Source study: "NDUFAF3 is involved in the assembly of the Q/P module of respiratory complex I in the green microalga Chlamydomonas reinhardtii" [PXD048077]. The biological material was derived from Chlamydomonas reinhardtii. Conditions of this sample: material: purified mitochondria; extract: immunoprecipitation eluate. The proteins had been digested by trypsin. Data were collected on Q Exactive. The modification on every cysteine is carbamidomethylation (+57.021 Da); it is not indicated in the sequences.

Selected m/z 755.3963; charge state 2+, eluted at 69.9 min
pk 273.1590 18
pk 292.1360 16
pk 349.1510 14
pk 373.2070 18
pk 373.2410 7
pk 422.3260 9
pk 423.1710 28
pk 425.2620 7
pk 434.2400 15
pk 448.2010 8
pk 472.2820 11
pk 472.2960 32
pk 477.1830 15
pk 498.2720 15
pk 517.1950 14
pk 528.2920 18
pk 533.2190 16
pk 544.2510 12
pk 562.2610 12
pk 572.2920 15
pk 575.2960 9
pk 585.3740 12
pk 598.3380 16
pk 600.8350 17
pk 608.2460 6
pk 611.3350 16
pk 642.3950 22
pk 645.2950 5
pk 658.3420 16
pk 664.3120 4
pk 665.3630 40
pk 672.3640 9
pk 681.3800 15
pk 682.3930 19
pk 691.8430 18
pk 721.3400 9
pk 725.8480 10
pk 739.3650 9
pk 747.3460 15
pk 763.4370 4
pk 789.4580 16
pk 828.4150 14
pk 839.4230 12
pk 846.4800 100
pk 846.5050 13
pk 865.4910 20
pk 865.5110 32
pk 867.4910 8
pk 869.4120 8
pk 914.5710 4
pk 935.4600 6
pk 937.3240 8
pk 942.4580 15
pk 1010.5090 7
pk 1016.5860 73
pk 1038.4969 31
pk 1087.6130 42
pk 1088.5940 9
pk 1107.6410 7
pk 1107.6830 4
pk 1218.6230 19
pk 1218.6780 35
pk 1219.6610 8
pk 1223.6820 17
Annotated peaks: 472.28 y4, 585.37 y5, 642.40 y6, 789.46 y7, 846.48 y8, 1016.59 y10, 1087.61 y11, 1218.68 y12, 423.17 b3, 664.31 b6, 721.34 b7, 1038.50 b10, 600.84 y12-H2O++, 665.36 y13-NH3++, 477.18 b4-NH3, 533.22 b5-H2O, 1010.51 a10
Ranking: {"YQMAGLGFGLPLSR": "almost certain"}
Molecular formula: C69H108N18O18S
Calculated monoisotopic mass: 1508.7810 Da
Precursor mass error: -1.9 ppm
Intensity explained: 44%
Observed mass: 1508.778 Da